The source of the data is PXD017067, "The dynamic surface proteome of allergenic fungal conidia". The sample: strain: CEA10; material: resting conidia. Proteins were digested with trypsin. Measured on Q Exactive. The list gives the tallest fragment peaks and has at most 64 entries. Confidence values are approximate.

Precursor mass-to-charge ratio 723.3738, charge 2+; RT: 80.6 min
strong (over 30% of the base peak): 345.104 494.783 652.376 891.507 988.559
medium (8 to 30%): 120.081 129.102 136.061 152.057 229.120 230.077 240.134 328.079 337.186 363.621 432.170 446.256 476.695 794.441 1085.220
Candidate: DNDLPPAAPPVRPS - probable, 90%
Molecular formula: C63H100N18O21
Precursor error: +1.4 ppm
Backbone bonds with an ion: 5 of 13
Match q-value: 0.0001
Neutral mass: 1444.733 Da
Peptide ends: one end was not made by the enzyme
What each peak is: internal DL 229.12, b2 230.08, internal PAA 240.13, b3-NH3 328.08, internal PPAA 337.19, b3 345.10, y9^2 446.26, y10^2 494.78, y6 652.38, y9 891.51, y10 988.56